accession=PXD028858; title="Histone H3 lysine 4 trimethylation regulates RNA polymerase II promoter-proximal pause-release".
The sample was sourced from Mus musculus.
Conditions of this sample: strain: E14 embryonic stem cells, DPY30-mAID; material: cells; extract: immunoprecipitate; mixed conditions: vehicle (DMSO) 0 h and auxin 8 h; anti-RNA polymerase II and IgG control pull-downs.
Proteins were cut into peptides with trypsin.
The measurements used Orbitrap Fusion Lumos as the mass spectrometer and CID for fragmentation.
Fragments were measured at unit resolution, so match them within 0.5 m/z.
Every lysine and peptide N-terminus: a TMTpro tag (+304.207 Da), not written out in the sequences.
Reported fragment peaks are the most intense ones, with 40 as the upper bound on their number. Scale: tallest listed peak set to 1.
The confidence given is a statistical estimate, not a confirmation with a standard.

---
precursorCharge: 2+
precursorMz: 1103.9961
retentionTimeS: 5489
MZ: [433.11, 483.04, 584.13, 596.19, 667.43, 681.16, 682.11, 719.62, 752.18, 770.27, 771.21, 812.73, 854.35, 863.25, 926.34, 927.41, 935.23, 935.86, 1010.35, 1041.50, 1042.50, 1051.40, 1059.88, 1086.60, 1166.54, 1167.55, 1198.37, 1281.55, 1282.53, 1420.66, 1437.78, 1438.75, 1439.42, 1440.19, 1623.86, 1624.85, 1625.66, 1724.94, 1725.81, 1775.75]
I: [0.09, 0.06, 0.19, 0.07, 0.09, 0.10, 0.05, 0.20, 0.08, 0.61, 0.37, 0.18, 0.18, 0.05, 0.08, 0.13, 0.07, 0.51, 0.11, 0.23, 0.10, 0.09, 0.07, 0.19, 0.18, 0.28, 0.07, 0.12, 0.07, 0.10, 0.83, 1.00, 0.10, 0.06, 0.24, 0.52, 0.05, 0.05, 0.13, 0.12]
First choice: QYANDNGVDGVWTYDDA
Confidence: 99%
Modifications: only the fixed ones
Elemental formula: C90[13C]7H136N22[15N]2O35
Precursor error: +0.0 ppm
Cleavages seen: 9 of 16
From protein: Immunoglobulin G-binding protein G (spg, P06654)
Location: 328-344
Species: Streptococcus sp.
Precursor neutral mass: 2205.978 Da
Termini: one end was not made by the enzyme
Residues whose order the peaks leave open: N4-N6, G7-V8, G10-V11, Y14-A17
Peak assignments: 433.11 -> b1, 483.04 -> y4, 584.13 -> y5, 596.19 -> b2, 667.43 -> b3, 752.18 -> y6-H2O, 770.27 -> y6, 771.21 -> y6 iso1, 926.34 -> y8, 1010.35 -> b6, 1041.50 -> y9, 1042.50 -> y9 iso1, 1166.54 -> b8, 1281.55 -> b9, 1282.53 -> b9 iso1, 1420.66 -> b11-NH3, 1437.78 -> b11, 1623.86 -> b12, 1724.94 -> b13